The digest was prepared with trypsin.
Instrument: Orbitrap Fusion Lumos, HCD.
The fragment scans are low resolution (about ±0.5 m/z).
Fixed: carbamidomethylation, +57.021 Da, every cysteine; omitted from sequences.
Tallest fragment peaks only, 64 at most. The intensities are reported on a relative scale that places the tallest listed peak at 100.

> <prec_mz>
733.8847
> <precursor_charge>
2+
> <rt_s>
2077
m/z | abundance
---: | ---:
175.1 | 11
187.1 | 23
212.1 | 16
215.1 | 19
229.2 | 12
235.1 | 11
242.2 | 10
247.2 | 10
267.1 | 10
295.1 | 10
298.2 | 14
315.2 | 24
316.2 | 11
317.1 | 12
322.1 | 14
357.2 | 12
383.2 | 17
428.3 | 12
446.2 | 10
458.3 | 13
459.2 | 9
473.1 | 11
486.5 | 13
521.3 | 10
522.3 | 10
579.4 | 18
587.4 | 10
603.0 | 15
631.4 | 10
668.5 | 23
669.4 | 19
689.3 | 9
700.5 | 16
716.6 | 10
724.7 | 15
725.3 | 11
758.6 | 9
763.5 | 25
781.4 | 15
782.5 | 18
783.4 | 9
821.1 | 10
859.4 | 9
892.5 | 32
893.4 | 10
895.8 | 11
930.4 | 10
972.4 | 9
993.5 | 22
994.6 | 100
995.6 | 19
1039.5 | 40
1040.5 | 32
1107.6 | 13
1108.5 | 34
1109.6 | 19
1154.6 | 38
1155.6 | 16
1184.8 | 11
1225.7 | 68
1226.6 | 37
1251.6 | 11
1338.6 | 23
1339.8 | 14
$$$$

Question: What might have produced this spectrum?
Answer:
  KLADFEAIQEFR	secure, 99%

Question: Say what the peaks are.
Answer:
* 175.1 = y1
* 242.2 = b2
* 295.1 = b3-H2O
* 322.1 = y2
* 428.3 = b4
* 579.4 = y4
* 763.5 = y6
* 892.5 = y7
* 893.4 = y7 isotope
* 1039.5 = y8
* 1040.5 = y8 isotope
* 1154.6 = y9
* 1155.6 = y9 isotope
* 1225.7 = y10
* 1226.6 = y10 isotope
* 1338.6 = y11

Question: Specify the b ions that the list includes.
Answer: b2 and b4.

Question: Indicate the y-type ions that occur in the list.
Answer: y1, y2, y4, y6, y7, y8, y9, y10 and y11.